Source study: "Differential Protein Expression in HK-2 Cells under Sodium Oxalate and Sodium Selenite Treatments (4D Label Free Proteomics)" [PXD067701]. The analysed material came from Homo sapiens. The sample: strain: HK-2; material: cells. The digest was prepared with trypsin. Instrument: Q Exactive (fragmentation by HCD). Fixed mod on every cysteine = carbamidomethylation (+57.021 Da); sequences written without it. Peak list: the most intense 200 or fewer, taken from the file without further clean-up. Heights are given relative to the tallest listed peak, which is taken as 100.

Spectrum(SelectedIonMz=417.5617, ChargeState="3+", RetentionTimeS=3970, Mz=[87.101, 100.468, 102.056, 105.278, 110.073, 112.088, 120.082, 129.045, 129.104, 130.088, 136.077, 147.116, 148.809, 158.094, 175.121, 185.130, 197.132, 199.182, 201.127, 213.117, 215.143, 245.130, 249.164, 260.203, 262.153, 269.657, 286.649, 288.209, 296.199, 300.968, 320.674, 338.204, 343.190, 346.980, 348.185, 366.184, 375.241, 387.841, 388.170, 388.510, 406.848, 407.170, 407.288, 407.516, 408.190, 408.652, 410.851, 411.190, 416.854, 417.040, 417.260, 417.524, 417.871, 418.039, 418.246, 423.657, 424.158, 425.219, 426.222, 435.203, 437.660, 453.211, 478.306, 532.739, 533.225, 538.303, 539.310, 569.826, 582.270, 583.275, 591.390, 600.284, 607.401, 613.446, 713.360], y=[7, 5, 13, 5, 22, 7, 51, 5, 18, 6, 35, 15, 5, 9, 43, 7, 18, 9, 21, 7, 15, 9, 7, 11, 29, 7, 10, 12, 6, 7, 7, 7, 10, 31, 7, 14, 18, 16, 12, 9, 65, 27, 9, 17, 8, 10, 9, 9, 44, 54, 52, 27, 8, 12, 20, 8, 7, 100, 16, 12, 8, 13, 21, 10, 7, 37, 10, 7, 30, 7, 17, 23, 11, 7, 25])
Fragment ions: [(110.073, "imm. H"), (112.088, "imm. R-NH3"), (120.082, "imm. F"), (136.077, "imm. Y"), (158.094, "y1-NH3"), (175.121, "y1"), (201.127, "a2"), (213.117, "y3^2"), (245.130, "y2-NH3"), (262.153, "y2"), (269.657, "y4^2"), (348.185, "b6-H2O^2"), (366.184, "b3"), (408.190, "y3-NH3"), (425.219, "y3"), (426.222, "y3+i"), (435.203, "b4-H2O"), (453.211, "b4"), (538.303, "y4"), (539.310, "y4+i"), (582.270, "b5-H2O"), (583.275, "b5-H2O+i"), (600.284, "b5"), (713.360, "b6")]
Putative peptide: DLHSFLLYSR
Reliability: 99%
Not ruled out: -
Modifications: none; Monoisotopic mass: 1249.6455 Da; Matched intensity: 42%; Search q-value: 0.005; Measured neutral mass: 1249.663 Da; Order not shown by the fragments: D1-H3